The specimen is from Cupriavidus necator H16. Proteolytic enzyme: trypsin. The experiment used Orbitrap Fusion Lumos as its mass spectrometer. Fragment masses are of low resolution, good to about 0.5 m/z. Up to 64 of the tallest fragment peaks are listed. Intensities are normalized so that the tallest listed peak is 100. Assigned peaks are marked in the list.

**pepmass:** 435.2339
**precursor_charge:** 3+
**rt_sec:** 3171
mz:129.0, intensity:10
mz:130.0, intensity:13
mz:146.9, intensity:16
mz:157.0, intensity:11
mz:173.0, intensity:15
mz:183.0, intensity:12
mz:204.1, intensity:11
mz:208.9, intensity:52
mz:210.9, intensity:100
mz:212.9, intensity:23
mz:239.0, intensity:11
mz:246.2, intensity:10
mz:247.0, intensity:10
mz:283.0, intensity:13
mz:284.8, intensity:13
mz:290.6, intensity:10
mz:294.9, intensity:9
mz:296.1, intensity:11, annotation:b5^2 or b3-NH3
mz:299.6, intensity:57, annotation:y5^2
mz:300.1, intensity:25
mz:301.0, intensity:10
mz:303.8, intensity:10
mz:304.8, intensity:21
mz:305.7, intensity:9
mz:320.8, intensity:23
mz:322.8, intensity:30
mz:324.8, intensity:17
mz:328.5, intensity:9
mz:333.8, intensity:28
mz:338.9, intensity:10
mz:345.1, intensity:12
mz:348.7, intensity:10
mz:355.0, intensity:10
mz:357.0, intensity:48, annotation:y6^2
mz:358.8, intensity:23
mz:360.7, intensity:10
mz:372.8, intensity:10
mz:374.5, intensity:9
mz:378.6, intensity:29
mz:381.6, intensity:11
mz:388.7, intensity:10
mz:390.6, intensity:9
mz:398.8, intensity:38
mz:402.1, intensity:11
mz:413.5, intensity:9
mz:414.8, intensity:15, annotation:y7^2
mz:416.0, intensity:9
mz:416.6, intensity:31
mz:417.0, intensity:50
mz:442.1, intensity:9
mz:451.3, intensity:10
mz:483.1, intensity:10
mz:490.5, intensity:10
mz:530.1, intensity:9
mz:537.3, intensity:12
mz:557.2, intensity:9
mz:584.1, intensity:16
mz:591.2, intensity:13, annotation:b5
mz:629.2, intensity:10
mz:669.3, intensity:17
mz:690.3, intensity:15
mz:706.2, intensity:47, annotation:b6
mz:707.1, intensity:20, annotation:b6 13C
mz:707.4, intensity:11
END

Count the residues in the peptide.
Length: 11 residues.

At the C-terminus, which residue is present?
R, that is, arginine.

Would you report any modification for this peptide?
No.

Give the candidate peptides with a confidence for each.
RVGYDDPIGRR
Chance of being right: 0.99

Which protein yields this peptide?
NAD-reducing hydrogenase HoxS subunit gamma (hoxU, P22318), residues 207 to 217.